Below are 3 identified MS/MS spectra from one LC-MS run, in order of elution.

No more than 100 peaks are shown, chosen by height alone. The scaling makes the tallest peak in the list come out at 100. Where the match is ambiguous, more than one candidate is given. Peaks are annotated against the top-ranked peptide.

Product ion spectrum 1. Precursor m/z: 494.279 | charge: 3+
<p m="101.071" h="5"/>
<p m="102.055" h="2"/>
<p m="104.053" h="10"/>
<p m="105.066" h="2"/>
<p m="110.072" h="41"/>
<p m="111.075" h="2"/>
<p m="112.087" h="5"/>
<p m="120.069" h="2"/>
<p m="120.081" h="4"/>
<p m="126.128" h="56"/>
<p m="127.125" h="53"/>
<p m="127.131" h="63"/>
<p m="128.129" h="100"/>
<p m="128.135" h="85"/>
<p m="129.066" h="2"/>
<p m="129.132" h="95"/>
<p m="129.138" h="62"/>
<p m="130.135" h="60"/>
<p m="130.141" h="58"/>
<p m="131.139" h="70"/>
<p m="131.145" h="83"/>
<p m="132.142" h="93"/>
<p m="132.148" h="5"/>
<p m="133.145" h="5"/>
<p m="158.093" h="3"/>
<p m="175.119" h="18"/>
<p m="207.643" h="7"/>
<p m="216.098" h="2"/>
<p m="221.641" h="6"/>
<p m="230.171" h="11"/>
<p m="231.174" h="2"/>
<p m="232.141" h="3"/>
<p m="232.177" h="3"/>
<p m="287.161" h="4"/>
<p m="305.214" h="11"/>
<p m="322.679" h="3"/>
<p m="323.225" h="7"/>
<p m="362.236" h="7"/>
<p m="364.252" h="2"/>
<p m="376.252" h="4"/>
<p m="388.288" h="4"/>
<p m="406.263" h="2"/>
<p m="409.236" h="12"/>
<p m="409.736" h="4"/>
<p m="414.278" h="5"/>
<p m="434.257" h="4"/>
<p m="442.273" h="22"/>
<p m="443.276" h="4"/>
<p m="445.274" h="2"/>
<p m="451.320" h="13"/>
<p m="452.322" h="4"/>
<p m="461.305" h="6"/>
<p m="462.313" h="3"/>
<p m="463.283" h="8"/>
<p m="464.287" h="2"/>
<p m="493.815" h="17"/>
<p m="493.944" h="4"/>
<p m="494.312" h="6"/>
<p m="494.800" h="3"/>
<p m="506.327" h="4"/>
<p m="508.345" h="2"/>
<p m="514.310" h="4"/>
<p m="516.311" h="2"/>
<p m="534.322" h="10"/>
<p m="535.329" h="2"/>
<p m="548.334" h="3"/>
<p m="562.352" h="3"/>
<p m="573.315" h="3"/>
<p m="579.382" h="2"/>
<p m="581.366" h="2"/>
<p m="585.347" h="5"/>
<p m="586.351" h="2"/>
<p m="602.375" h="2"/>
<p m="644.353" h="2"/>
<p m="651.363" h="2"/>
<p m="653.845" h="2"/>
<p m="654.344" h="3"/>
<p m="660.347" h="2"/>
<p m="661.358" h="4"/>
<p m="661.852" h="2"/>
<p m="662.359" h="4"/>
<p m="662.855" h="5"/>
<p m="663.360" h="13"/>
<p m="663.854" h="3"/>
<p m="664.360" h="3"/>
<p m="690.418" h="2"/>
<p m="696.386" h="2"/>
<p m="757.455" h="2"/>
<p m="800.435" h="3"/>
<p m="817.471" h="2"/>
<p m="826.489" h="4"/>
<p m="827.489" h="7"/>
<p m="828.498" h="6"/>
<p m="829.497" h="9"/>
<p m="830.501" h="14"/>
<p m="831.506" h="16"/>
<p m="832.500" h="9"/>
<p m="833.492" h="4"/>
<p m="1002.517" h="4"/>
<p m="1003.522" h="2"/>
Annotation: y1 +R (175.119) | y5 (602.375) | y7 +SQ (817.471) | y7^2 (409.236) | b1 +[+304.2071]-G (362.236) | b2 +V (461.305) | b3 +S (548.334) | b4 +D (663.360) | y1-NH3 (158.093) | y4-NH3 (514.310) | y5-NH3 (585.347) | y7-NH3 (800.435) | b10-H2O^2 (644.353) | prec^3 (493.944) | Imm-Q (101.071) | Imm-R-NH3 (112.087) | cleaved tag (305.214) | reporter ion (126.128) | reporter ion (127.125) | reporter ion (127.131) | reporter ion (128.129) | reporter ion (128.135) | reporter ion (129.132) | reporter ion (129.138) | reporter ion (130.135) | reporter ion (130.141) | reporter ion (131.139) | reporter ion (131.145) | reporter ion (132.142) | reporter ion (132.148) | reporter ion (133.145) | y7^2 isotope (409.736) | y5-NH3 isotope (586.351) | b4 isotope (664.360)
Proposed peptide: [+304.2071]-GVSDSQASIRR selected as M+1, secure, 99%
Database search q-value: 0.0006

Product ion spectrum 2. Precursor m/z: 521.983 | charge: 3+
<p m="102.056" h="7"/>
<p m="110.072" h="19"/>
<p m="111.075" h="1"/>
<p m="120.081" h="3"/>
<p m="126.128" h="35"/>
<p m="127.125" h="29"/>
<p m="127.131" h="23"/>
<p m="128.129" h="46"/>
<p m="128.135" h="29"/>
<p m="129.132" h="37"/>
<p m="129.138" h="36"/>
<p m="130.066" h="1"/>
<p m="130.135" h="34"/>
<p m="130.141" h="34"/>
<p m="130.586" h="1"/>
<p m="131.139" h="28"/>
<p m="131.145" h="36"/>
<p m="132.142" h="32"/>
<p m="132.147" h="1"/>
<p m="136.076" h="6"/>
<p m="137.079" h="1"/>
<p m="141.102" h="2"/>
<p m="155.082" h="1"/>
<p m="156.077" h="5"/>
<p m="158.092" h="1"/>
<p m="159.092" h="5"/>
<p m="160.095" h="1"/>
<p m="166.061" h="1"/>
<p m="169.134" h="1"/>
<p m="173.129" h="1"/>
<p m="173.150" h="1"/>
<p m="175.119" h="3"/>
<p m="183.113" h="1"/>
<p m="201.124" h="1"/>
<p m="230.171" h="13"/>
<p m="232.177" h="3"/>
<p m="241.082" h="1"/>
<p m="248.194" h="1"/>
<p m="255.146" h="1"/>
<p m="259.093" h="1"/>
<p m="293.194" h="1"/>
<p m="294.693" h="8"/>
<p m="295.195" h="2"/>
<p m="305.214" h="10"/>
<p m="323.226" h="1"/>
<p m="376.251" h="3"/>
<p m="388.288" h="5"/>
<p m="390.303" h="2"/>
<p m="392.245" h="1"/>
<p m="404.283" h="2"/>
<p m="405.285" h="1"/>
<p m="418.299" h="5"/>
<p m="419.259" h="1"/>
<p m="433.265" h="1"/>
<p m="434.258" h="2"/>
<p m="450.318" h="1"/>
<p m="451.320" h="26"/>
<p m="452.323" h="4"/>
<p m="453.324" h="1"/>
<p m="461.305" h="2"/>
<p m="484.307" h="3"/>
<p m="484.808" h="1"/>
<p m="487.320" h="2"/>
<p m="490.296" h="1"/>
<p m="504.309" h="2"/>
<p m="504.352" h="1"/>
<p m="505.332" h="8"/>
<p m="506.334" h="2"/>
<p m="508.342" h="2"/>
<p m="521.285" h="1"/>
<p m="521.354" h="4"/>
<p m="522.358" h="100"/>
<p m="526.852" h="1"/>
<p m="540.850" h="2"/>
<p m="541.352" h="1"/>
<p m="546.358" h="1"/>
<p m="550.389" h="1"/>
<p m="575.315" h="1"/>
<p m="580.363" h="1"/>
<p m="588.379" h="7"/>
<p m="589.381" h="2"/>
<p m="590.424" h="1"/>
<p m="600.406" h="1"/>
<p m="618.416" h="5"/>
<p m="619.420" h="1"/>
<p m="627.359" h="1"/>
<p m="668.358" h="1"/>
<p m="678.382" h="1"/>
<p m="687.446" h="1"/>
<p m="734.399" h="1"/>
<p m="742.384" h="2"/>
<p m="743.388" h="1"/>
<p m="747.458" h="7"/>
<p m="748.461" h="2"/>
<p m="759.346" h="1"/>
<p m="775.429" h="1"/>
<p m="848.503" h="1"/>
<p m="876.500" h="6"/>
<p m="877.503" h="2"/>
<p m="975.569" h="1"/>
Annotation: y1 +K[+304.2071] (451.320) | y2 +H (588.379) | y2^2 (294.693) | y3 +V (687.446) | b1 +[+304.2071]-L (418.299) | b2 +S (505.332) | b3 +I (618.416) | b4 +E (747.458) | b5 +E (876.500) | b6 +V (975.569) | b2-H2O (487.320) | b3-H2O (600.406) | a1 (390.303) | a3 (590.424) | a5 (848.503) | internal SI-CO (173.129) | internal SI-H2O (183.113) | internal SI (201.124) | internal EE-H2O (241.082) | internal EE (259.093) | Imm-E (102.056) | Imm-H (110.072) | cleaved tag (305.214) | reporter ion (126.128) | reporter ion (127.125) | reporter ion (127.131) | reporter ion (128.129) | reporter ion (128.135) | reporter ion (129.132) | reporter ion (129.138) | reporter ion (130.135) | reporter ion (130.141) | reporter ion (131.139) | reporter ion (131.145) | reporter ion (132.142) | reporter ion (132.147) | Imm-H isotope (111.075) | y2^2 isotope (295.195) | y1 isotope (452.323) | y1 2nd isotope (453.324) | b2 isotope (506.334) | y2 isotope (589.381) | b3 isotope (619.420) | b4 isotope (748.461) | b5 isotope (877.503)
Proposed peptide: [+304.2071]-LSIEEVHK[+304.2071] selected as M+1, secure, 99%
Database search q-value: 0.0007

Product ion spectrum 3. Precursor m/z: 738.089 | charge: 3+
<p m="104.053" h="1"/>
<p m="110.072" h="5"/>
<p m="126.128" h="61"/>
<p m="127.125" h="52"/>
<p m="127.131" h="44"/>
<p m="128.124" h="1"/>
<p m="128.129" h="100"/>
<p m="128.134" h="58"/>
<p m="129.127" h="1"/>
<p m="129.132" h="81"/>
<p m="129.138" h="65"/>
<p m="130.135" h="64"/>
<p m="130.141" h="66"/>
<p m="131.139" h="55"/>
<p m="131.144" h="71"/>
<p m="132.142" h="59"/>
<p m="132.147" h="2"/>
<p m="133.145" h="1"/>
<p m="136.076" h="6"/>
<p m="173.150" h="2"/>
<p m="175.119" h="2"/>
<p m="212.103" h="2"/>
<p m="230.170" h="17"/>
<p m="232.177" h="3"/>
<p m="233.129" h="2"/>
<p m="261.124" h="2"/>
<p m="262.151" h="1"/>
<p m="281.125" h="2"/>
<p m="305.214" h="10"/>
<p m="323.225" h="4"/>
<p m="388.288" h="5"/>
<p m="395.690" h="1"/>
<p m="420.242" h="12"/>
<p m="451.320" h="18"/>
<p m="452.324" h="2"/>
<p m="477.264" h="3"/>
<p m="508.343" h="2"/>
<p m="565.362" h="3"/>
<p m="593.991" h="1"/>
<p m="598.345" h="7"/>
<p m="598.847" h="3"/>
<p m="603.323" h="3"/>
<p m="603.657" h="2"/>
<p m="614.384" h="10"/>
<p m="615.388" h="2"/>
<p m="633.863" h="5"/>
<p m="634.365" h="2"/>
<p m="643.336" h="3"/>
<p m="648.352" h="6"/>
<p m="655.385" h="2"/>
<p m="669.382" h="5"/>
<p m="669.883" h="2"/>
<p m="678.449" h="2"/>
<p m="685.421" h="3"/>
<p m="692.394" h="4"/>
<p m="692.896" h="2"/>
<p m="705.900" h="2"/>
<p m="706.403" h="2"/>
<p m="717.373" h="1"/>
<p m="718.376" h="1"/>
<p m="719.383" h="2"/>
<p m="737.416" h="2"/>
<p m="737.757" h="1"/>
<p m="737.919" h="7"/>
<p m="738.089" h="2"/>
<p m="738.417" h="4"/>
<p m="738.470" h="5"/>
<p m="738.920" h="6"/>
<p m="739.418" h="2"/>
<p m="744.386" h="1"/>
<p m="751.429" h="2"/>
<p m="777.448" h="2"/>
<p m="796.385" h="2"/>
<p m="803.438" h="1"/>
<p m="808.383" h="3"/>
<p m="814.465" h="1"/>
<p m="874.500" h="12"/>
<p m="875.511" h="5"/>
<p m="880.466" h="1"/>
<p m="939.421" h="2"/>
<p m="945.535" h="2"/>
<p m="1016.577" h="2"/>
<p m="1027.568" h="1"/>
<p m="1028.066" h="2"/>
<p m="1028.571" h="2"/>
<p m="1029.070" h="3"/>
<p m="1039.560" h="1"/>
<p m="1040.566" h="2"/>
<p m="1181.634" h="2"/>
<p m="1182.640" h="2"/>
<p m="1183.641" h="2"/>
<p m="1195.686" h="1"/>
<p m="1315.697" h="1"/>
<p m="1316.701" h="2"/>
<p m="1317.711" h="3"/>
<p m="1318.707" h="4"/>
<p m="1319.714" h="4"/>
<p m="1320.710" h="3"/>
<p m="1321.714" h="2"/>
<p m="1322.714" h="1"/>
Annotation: y1 +K[+304.2071] (451.320) | y2 +Y (614.384) | y3 +Y (777.448) | y4 +P (874.500) | y5 +A (945.535) | y6 +A (1016.577) | b1 +[+304.2071]-D (420.242) | b3 +LD (648.352) | b5 +K[+304.2071]D (1195.686) | b5^2 (598.345) | b6^2 +A (633.863) | b7^2 +A (669.382) | prec^3 (737.757) | Imm-Y (136.076) | cleaved tag (305.214) | reporter ion (126.128) | reporter ion (127.125) | reporter ion (127.131) | reporter ion (128.124) | reporter ion (128.129) | reporter ion (128.134) | reporter ion (129.127) | reporter ion (129.132) | reporter ion (129.138) | reporter ion (130.135) | reporter ion (130.141) | reporter ion (131.139) | reporter ion (131.144) | reporter ion (132.142) | reporter ion (132.147) | reporter ion (133.145) | y1 isotope (452.324) | b5^2 isotope (598.847) | y2 isotope (615.388) | b6^2 isotope (634.365) | b7^2 isotope (669.883) | prec^3 isotope (738.089) | y4 isotope (875.511)
Proposed peptide: [+304.2071]-DLDK[+304.2071]DAAPYYK[+304.2071] selected as M+1, secure, 99%
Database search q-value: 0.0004

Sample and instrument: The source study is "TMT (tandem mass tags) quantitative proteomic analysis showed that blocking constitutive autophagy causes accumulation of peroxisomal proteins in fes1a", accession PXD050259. The sample originates from Arabidopsis thaliana. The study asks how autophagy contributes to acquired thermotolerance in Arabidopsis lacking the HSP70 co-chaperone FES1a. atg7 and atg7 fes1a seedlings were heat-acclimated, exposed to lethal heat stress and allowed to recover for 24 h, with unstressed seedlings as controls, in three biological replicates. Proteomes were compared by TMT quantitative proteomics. Recorded for this sample: material: seedlings; medium: MS solid medium. The digesting enzyme was trypsin. The mass spectrometer used was Q Exactive HF, with HCD as the fragmentation method.